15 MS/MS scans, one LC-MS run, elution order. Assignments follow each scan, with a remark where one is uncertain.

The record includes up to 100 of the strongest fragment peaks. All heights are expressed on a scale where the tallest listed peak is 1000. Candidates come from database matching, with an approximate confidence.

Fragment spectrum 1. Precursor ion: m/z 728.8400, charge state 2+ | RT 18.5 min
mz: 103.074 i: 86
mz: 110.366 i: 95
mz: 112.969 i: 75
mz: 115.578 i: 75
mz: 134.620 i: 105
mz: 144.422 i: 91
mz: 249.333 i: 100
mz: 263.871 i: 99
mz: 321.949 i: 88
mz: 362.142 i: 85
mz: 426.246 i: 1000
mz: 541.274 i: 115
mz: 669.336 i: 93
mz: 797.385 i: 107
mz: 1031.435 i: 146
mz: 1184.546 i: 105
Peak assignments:
426.246  y4
541.274  y5
669.336  y6
797.385  y7
1184.546  y11
1031.435  b10
Interpretation: GSQGDSKQQN(deam)GPPR 0.90
Mods: deamidation on N10
Precursor error: -3.3 ppm
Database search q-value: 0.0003

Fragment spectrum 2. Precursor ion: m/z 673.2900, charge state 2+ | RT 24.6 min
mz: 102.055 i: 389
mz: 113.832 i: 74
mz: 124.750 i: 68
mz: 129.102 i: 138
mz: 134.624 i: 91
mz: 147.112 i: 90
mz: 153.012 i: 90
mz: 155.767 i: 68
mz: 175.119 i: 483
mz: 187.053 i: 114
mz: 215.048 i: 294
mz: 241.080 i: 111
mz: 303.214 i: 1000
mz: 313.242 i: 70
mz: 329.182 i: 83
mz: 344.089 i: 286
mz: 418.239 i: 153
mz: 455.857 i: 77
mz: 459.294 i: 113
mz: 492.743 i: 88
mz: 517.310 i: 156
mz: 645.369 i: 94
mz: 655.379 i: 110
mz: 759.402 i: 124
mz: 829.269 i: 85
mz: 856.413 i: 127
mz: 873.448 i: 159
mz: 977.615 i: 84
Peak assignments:
175.119  y1
303.214  y2
418.239  y3
517.310  y4
645.369  y5
759.402  y6
873.448  y7
215.048  b2
344.089  b3
829.269  b7
856.413  y7-NH3
492.743  y8-H2O++
187.053  a2
102.055  imm. E
Interpretation: C(pyrocam)AEENNQVDKR 0.75; alternatively something unlisted 0.25

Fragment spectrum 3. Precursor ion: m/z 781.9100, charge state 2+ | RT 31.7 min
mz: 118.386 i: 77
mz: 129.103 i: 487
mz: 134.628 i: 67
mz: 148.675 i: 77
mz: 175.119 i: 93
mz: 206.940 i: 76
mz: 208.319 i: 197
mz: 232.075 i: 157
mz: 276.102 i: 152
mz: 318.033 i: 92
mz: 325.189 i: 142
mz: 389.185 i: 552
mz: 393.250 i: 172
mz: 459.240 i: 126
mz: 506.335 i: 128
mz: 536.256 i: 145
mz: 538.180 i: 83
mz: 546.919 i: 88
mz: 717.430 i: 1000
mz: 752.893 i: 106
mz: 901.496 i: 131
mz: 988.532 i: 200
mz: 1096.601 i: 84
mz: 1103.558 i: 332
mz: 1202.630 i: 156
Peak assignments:
175.119  y1
901.496  y8
988.532  y9
1103.558  y10
1202.630  y11
232.075  b2
459.240  b4
Interpretation: AC(cam)KVDSPTVNTTLR as its M+1 isotope 0.90
Mods: carbamidomethylation on C2
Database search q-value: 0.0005

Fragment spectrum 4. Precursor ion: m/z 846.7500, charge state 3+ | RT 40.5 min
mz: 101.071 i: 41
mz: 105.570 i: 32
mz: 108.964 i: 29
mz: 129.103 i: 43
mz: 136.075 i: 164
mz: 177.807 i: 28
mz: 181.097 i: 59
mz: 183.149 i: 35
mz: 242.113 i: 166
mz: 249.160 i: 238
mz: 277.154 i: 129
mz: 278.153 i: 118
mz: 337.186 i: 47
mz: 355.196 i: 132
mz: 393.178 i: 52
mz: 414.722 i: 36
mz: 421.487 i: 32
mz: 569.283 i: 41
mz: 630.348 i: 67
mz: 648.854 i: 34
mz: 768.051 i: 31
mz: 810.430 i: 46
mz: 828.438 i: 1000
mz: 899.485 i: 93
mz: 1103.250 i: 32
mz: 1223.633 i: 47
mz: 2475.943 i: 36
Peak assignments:
828.438  y7
414.722  y7++
899.485  y8
129.103  y1-H2O
249.160  int(YL-CO)
277.154  int(YL)
136.075  imm. Y
Interpretation: MEALTSKSAADAEGYLAHPVNAYK as its M+1 isotope 0.60; alternatively something unlisted 0.40

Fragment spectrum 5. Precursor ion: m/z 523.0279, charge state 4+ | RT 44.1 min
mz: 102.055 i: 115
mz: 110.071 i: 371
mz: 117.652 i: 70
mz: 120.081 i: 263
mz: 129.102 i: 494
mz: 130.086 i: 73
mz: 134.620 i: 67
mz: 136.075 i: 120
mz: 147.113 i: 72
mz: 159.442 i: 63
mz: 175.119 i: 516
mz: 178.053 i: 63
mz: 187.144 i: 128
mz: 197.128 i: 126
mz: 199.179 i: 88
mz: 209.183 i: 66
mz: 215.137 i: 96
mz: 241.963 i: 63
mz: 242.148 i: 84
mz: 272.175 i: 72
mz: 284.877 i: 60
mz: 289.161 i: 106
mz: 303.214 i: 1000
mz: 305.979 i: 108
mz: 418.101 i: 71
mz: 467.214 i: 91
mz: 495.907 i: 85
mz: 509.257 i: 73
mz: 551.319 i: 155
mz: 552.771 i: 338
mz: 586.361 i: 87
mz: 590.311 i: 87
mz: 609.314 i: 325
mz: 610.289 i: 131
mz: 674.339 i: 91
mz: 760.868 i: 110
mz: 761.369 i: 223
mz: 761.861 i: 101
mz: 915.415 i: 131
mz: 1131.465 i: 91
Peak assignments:
175.119  y1
303.214  y2
509.257  y8++
552.771  y9++
609.314  y10++
760.868  y13++
242.148  b2
102.055  imm. E
Interpretation: QLLTLSSELSQARDEN(deam)KR 0.90
Mods: deamidation on N16
Precursor error: +0.7 ppm

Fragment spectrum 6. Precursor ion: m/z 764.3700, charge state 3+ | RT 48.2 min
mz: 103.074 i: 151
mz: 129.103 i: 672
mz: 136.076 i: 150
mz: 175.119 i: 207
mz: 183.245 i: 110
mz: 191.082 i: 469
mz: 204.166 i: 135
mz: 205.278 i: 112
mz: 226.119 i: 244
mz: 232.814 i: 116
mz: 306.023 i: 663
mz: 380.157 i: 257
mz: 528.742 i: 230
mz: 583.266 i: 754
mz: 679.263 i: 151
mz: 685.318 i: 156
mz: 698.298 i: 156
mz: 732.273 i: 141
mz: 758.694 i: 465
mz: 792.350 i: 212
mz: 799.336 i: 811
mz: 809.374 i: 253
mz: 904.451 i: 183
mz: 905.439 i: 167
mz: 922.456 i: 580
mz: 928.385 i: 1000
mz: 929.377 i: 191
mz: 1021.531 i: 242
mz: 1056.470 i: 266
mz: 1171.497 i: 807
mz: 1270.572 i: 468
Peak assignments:
175.119  y1
583.266  y4
698.298  y5
799.336  y6
928.385  y7
1056.470  y8
528.742  y8++
1171.497  y9
1270.572  y10
685.318  y11++
380.157  b4
809.374  b8
922.456  b9
1021.531  b10
226.119  b3-NH3
679.263  b7-NH3
792.350  b8-NH3
904.451  b9-H2O
905.439  b9-NH3
758.694  precursor-NH3+++
136.076  imm. Y
Interpretation: KGGDQTSLLVVDKETDNMYR with a sodium ion in place of a proton (+21.982 Da) (unlocalised) 0.90

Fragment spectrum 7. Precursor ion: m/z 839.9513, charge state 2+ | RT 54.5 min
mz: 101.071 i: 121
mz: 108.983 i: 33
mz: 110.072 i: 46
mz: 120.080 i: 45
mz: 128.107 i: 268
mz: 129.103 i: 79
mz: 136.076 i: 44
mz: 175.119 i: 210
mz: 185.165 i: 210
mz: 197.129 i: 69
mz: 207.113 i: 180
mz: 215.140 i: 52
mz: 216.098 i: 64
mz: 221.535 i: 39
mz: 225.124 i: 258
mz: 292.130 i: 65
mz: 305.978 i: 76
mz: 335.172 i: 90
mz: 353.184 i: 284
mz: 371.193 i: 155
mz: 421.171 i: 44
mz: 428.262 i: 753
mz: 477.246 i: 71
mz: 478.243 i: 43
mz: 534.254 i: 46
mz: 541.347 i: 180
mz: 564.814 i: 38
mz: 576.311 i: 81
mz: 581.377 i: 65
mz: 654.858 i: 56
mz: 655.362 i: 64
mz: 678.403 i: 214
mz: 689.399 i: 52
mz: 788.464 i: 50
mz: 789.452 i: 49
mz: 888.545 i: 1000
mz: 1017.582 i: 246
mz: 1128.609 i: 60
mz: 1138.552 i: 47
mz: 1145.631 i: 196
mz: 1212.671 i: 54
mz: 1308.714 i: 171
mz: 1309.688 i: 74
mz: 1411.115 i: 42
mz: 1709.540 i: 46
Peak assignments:
175.119  y1
428.262  y4
541.347  y5
678.403  y6
888.545  y8
1017.582  y9
1145.631  y10
1308.714  y11
654.858  y11++
371.193  b3
534.254  b4
1138.552  b9
1128.609  y10-NH3
564.814  y10-NH3++
225.124  b2-H2O
353.184  b3-H2O
128.107  a1
215.140  a2
216.098  int(SQ)
292.130  int(QY)
421.171  int(YQE)
477.246  int(EPLH)
101.071  imm. Q
110.072  imm. H
136.076  imm. Y
655.362  y11++ 13C
Interpretation: (ac)-LSQYQEPLHLPGVR 0.85; alternatively something unlisted 0.15
Mods: acetylation on the N-terminus
Precursor error: +2.5 ppm
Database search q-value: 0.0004

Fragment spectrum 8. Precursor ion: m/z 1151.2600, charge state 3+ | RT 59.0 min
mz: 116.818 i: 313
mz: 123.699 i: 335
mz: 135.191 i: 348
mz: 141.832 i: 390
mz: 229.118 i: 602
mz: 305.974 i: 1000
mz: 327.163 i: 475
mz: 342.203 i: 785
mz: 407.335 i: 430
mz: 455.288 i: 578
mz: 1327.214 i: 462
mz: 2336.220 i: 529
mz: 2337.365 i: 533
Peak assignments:
229.118  b2
342.203  b3
455.288  b4
Interpretation: EVLLFPAMKPEDKKENVATTDTLESTTVGTSV as its M+1 isotope 0.55; alternatively EVLLFPAMKPEDKKEN(deam)VATTDTLESTTVGTSV 0.05; alternatively something unlisted 0.40
The extra dalton could be deamidation or an isotope peak.

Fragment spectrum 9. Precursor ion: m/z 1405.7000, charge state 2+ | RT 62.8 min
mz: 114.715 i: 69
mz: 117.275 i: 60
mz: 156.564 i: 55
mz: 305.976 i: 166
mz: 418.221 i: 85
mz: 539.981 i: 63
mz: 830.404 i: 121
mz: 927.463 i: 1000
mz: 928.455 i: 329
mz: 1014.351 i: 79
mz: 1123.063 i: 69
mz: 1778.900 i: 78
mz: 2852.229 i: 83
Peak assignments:
418.221  y4
830.404  y8
927.463  y9
Interpretation: EAEALLQSM(ox)GLTPESPIVPPPMSPSSK as its M+1 isotope 0.50; alternatively EAEALLQ(deam)SM(ox)GLTPESPIVPPPMSPSSK 0.10; alternatively something unlisted 0.40
The extra dalton could be deamidation or an isotope peak.

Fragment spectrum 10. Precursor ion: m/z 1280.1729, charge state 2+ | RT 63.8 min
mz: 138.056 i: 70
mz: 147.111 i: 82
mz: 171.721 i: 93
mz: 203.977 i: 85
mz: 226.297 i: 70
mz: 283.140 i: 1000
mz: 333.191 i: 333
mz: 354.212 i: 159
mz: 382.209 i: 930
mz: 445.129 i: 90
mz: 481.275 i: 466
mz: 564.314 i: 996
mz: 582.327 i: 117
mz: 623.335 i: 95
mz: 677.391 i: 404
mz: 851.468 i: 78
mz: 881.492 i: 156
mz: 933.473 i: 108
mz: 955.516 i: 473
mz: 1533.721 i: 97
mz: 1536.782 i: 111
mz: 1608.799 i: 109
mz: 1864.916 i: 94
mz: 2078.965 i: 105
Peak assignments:
147.111  y1
333.191  y2
955.516  y8
1536.782  y15
1864.916  y18
283.140  b3
382.209  b4
481.275  b5
582.327  b6
881.492  b8
564.314  b6-H2O
677.391  b7-H2O
354.212  a4
623.335  int(PPTDLV)
Interpretation: (+26)-AGQVVTIWAAGAGATHSPPTDLVWK 0.40; alternatively something unlisted 0.60

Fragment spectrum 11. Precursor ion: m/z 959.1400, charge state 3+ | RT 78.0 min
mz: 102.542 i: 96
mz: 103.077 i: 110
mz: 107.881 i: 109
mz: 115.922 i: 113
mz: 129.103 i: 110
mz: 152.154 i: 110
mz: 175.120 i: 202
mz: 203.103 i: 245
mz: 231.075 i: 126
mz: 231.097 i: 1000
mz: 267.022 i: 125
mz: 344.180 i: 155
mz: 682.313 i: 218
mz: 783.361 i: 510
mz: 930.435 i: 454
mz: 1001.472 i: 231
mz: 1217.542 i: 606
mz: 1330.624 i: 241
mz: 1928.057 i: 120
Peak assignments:
175.120  y1
682.313  y6
783.361  y7
930.435  y8
1001.472  y9
1217.542  y11
1330.624  y12
231.097  b2
344.180  b3
203.103  a2
Interpretation: TEIEEELKSLDKEISEAFTSTGFDR as its M+1 isotope 0.90
Mods: none
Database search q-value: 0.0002

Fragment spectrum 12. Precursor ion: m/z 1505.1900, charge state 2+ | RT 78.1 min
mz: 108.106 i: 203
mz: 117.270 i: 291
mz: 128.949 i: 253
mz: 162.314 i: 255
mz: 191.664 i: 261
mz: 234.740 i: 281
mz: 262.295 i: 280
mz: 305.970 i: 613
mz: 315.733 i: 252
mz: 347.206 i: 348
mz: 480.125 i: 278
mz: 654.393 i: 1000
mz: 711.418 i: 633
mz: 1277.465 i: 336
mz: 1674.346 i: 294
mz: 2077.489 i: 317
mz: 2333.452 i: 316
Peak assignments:
347.206  y3
654.393  y6
711.418  y7
Interpretation: ELDWASIN(deam)GFC(cam)EQLNEDFEGPPLATR 0.25; alternatively ELDWASINGFC(cam)EQLNEDFEGPPLATR as its M+1 isotope 0.25; alternatively something unlisted 0.50
The extra dalton could be deamidation or an isotope peak.

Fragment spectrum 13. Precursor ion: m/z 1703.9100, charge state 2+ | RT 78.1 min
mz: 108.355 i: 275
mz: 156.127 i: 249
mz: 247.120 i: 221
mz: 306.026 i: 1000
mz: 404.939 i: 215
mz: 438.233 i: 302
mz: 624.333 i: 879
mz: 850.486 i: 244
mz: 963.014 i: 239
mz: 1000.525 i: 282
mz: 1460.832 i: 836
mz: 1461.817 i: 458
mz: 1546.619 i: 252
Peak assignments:
438.233  y3
624.333  y5
1460.832  y13
1000.525  b9
Interpretation: KIITSEAQELGDTTTLEDPSIIAEILSVYQK as its M+1 isotope 0.60; alternatively something unlisted 0.40

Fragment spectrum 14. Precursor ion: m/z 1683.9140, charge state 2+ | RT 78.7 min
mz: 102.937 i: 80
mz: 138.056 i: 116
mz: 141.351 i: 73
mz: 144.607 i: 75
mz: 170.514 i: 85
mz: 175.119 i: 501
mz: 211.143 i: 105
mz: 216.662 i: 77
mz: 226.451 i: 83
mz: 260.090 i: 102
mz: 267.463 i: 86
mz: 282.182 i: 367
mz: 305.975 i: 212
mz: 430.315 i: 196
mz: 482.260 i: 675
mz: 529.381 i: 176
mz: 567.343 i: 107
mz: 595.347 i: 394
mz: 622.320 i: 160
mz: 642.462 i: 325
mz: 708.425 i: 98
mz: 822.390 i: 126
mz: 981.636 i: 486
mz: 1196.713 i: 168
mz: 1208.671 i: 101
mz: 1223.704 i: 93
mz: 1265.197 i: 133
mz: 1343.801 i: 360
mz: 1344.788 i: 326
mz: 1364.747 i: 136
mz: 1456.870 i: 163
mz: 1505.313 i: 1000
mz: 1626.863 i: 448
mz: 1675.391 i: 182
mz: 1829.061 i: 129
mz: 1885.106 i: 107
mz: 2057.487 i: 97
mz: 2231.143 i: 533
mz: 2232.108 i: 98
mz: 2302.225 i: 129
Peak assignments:
175.119  y1
430.315  y3
529.381  y4
642.462  y5
981.636  y8
1196.713  y10
1343.801  y11
1456.870  y12
1885.106  y17
260.090  b3
622.320  b7-H2O
822.390  b9-H2O
1675.391  precursor-NH3++
282.182  int(PLA)
482.260  int(PLAAE)
595.347  int(PLAAEI)
Interpretation: DGSVPLAAEILAGGC(cam)AGGSQVIFTNPLEIVK(me)IR 0.40; alternatively something unlisted 0.60

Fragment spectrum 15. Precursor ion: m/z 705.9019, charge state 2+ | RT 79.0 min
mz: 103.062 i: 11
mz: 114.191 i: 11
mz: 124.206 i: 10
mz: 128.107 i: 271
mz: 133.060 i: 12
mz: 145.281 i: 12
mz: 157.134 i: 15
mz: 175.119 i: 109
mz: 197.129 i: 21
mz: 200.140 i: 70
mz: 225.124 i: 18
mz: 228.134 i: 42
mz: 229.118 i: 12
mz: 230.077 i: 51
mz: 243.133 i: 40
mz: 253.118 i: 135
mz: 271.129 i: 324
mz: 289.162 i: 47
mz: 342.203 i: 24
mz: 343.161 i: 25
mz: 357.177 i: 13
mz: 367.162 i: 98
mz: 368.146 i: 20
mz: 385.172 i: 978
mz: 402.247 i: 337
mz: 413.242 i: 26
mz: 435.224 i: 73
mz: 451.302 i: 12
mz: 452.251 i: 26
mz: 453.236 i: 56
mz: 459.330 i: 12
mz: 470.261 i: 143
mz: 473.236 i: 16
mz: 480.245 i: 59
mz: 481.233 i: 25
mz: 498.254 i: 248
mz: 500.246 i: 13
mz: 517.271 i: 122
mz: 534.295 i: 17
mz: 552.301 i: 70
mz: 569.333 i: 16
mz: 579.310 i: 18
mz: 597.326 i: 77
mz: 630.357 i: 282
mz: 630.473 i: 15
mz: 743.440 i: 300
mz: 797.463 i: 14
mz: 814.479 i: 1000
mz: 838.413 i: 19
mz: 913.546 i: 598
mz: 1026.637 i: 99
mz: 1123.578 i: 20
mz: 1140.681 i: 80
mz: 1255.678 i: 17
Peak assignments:
175.119  y1
289.162  y2
402.247  y3
517.271  y4
630.357  y5
743.440  y6
814.479  y7
913.546  y8
1026.637  y9
1140.681  y10
271.129  b2
385.172  b3
498.254  b4
597.326  b5
500.246  y4-NH3
253.118  b2-H2O
367.162  b3-H2O
368.146  b3-NH3
480.245  b4-H2O
481.233  b4-NH3
579.310  b5-H2O
128.107  a1
243.133  a2
357.177  a3
470.261  a4
569.333  a5
200.140  int(NL-CO)
228.134  int(NL)
229.118  int(LD)
230.077  int(DN)
342.203  int(ILD)
343.161  int(DNL)
413.242  int(AILD)
Interpretation: (ac)-LDNLVAILDINR 0.60; alternatively something unlisted 0.40

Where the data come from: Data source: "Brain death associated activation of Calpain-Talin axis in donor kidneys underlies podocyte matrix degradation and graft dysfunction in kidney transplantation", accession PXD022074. Organism: Homo sapiens. enzyme=trypsin. Instrument = Q Exactive HF.